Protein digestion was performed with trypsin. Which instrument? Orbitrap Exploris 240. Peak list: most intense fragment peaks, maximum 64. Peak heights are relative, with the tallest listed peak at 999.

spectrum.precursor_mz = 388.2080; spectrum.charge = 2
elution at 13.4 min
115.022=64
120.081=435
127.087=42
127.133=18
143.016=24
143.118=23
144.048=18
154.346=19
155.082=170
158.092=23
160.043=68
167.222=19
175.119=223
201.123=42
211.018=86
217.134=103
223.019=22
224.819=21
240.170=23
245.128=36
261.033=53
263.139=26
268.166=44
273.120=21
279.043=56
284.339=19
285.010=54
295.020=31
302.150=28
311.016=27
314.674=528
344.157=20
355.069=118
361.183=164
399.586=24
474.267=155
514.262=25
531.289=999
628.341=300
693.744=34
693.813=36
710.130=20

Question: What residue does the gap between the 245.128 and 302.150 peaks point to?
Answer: The residue matching the gap of 57.022 is glycine (G), residue mass 57.021.

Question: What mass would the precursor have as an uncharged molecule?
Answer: 774.401 Da, where the mass equals 2 times (m/z − 1.00728).

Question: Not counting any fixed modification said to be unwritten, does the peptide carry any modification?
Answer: No.

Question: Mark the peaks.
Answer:
ion	m/z
y1	175.12
y3	361.18
y4	474.27
y5	531.29
y6	628.34
y6++	314.67
b2	245.13
b3	302.15
y1-NH3	158.09
y2-NH3	273.12
y3-NH3	344.16
y5-NH3	514.26
a2	217.13
internal PG-CO	127.09
internal PG	155.08
internal PGI	268.17
imm F	120.08

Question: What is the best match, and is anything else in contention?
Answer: FPGIADR
Probability correct: 99%

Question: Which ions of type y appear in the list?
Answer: y1, y3, y4, y5 and y6.

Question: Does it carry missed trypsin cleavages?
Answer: Count: 0.

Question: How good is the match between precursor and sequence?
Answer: The calculated value is m/z 388.2085, and the resulting error is -1.3 ppm.